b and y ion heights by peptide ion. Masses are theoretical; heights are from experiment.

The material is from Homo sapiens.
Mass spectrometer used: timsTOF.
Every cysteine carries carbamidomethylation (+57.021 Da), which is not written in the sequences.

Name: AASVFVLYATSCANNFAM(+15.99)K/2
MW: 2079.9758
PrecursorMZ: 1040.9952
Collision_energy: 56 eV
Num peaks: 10
329.182 53 b(4)
365.185 100 y(3)
626.297 60 y(5)
688.403 45 b(7)
740.340 71 y(6)
811.377 79 y(7)
851.466 99 b(8)
1058.439 72 y(9)
1393.588 67 y(12)
1506.672 22 y(13)

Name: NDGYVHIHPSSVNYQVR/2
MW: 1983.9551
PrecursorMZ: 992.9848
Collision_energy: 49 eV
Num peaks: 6
686.289 89 b(6)
799.373 80 b(7)
936.432 89 b(8)
1049.537 61 y(9)
1186.596 100 y(10)
1299.680 13 y(11)

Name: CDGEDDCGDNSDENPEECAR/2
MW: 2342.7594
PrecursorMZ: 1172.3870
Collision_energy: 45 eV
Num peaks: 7
462.129 68 b(4)
692.183 46 b(6)
761.325 50 y(6)
1004.410 18 y(8)
1119.437 26 y(9)
1206.469 100 y(10)
1492.561 27 y(13)